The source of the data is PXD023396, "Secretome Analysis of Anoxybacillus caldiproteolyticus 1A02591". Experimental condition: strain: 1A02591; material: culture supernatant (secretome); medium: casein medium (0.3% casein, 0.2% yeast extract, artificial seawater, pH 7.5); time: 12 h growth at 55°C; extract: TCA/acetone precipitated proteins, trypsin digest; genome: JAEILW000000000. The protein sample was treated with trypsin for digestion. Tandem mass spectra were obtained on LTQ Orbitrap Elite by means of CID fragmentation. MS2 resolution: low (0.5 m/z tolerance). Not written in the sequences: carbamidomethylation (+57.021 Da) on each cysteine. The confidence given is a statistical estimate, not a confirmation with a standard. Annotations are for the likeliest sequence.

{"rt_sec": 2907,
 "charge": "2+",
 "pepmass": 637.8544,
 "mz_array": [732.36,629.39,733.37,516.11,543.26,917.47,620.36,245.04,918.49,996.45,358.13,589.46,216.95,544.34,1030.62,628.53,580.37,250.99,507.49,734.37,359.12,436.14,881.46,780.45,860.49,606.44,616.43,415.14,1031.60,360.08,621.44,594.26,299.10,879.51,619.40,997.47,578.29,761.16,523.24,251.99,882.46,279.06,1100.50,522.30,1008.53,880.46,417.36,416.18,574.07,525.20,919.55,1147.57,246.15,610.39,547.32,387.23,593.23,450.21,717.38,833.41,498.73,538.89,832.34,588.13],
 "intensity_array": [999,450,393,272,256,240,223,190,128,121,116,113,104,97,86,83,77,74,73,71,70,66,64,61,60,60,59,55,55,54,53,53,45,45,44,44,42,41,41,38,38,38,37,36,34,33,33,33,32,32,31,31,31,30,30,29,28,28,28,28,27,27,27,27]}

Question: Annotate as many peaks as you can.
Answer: 245.04 [b2]; 358.13 [b3]; 387.23 [a4]; 415.14 [b4]; 450.21 [y3]; 516.11 [y9^2]; 525.20 [b5-H2O]; 543.26 [b5]; 544.34 [b5 M+1]; 578.29 [y4]; 589.46 [y10^2]; 628.53 [precursor-H2O^2]; 732.36 [y6]; 733.37 [y6 M+1]; 860.49 [y7]; 917.47 [y8]; 918.49 [y8 M+1]; 1030.62 [y9]; 1031.60 [y9 M+1]; 1100.50 [b10]

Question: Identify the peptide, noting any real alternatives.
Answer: PFIGKPGQFQR
Estimated confidence: 99%
Lower-ranked matches: -